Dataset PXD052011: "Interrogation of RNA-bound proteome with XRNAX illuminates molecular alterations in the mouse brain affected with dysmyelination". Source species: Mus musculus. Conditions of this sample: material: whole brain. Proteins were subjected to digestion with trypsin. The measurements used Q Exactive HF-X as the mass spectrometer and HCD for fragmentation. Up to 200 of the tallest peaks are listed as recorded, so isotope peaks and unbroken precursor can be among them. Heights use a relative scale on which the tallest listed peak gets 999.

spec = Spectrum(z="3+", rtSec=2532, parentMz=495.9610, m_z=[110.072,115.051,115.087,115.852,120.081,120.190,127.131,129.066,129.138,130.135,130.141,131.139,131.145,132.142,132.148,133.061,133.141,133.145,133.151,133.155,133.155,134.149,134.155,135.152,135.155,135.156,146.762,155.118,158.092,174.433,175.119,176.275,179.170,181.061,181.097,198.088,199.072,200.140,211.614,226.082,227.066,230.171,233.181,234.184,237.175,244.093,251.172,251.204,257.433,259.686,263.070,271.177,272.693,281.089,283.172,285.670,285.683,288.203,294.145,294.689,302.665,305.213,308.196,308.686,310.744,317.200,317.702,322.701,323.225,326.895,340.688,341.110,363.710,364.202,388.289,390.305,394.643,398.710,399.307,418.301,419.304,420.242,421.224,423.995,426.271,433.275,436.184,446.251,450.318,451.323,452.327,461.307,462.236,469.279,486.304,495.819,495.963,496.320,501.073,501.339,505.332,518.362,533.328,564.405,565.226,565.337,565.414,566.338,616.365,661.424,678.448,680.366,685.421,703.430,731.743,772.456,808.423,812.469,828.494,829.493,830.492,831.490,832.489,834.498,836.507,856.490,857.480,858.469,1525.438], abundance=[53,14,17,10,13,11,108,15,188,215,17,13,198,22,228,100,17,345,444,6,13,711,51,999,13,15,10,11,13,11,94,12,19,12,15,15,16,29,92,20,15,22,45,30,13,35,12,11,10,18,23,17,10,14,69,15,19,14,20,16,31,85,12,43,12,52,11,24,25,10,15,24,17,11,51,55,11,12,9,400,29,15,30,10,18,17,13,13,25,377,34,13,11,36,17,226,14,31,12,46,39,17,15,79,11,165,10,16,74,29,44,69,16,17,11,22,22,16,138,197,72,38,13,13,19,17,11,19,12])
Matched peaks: 451.32 (y1 +K(tmtpro)); 564.41 (y2 +L); 678.45 (y3 +N); 418.30 (b1 +(tmtpro)-L); 565.34 (b2 +M(ox)); 680.37 (b3 +D); 808.42 (b4 +Q); 661.42 (y3-17); 501.34 (b2-64); 616.37 (b3-64); 858.47 (b5-64); 390.31 (a1); 495.96 (precursor^3); 305.21 (tag ion); 127.13 (tag reporter); 129.14 (tag reporter); 130.14 (tag reporter); 130.14 (tag reporter); 131.14 (tag reporter); 131.15 (tag reporter); 132.14 (tag reporter); 132.15 (tag reporter); 133.14 (tag reporter); 133.15 (tag reporter); 133.15 (tag reporter); 133.16 (tag reporter); 133.16 (tag reporter); 134.15 (tag reporter); 134.16 (tag reporter); 135.15 (tag reporter); 135.16 (tag reporter); 135.16 (tag reporter); 419.30 (b1 iso1); 452.33 (y1 iso1); 566.34 (b2 iso1)
Possible sequences:
* (tmtpro)-LM(ox)DQNLK(tmtpro), 99%
Mods: a TMTpro tag on the N-terminus, oxidation on M2 and a TMTpro tag on K7
Elemental formula: C52[13C]14H114N12[15N]4O19S
Theoretical neutral mass: 1484.8518 Da
Precursor error: +6.3 ppm
Intensity explained: 67%
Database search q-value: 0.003
Measured neutral mass: 1484.861 Da
Order taken from the database: none